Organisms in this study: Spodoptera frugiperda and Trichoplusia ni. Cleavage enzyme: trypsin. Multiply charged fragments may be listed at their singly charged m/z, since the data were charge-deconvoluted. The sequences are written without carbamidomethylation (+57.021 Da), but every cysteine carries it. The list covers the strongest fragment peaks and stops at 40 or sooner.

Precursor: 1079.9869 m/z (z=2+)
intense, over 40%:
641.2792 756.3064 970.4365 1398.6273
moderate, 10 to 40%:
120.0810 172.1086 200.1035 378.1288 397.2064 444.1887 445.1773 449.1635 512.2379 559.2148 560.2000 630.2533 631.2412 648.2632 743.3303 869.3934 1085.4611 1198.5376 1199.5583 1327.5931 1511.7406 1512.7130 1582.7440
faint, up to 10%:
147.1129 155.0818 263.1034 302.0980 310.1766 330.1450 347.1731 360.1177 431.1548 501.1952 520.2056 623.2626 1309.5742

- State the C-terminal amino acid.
  Residue: lysine (K).

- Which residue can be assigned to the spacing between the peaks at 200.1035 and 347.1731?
  The difference is 147.0696, which corresponds to phenylalanine (F), residue mass 147.0684.

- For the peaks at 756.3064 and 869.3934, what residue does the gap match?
  The interval measures 113.0870 and matches leucine or isoleucine (L/I), residue mass 113.0841.

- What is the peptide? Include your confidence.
  QAFDDAIAELDTLN[+0.9840]EDSYK
Estimated probability: 0.99

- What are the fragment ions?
    120.0810 imm F
  147.1129 y1+
  172.1086 a2+
  200.1035 b2+
  263.1034 int FD
  302.0980 int DDA
  310.1766 y2+
  330.1450 b3-NH3+
  347.1731 b3+
  378.1288 int FDD
  397.2064 y3+
  444.1887 b4-H2O+
  445.1773 b4-NH3+
  512.2379 y4+
  559.2148 b5-H2O+
  560.2000 b5-NH3+
  623.2626 y5-H2O+
  630.2533 b6-H2O+
  631.2412 b6-NH3+
  641.2792 y5+
  648.2632 b6+
  743.3303 b7-H2O+
  756.3064 y6+
  869.3934 y7+
  970.4365 y8+
  1085.4611 y9+
  1198.5376 y10+
  1309.5742 y11-H2O+
  1327.5931 y11+
  1398.6273 y12+
  1582.7440 y14+

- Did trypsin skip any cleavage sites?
  No site was missed.